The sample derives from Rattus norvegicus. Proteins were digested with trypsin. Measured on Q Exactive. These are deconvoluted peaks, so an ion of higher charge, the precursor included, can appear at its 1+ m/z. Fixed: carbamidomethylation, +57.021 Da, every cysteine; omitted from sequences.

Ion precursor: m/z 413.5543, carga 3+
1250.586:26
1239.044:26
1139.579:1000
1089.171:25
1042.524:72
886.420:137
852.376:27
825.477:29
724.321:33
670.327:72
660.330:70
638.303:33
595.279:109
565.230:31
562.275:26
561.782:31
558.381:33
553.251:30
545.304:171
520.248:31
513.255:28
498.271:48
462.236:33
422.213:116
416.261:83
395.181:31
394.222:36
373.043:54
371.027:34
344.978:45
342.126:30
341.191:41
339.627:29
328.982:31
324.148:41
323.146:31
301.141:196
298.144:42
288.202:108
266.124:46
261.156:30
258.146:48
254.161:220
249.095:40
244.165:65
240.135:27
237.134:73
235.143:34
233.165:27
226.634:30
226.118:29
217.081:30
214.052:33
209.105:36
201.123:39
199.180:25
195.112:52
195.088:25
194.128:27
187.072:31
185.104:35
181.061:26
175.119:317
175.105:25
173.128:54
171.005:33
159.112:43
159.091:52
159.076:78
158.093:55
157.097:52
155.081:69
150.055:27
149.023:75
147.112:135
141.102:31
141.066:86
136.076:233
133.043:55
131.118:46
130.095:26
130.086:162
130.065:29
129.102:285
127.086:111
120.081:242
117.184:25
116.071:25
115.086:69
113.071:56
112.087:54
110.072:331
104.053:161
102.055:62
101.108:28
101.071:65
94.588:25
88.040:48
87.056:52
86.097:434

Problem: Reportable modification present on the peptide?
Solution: Yes. Modification list: deamidation on N6.

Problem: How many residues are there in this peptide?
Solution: It contains 10 residues.

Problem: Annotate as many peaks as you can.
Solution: 86.097 [immonium L/I]; 101.071 [immonium Q]; 102.055 [immonium E]; 112.087 [immonium R-NH3]; 158.093 [y1-NH3]; 175.119 [y1]; 288.202 [y2]; 342.126 [internal-PEN[+0.9840]]; 416.261 [y3]; 513.255 [y8-NH3++]; 545.304 [y4]; 561.782 [y9-NH3++]; 595.279 [internal-PRPEN[+0.9840]]; 660.330 [y5]; 724.321 [internal-PRPEN[+0.9840]E]; 886.420 [y7]; 1042.524 [y8]; 1139.579 [y9]

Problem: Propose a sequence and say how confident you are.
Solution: VPRPEN[+0.9840]EQLR (confidence 99%)

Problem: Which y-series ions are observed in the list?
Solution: y1, y2, y3, y4, y5, y7, y8 and y9.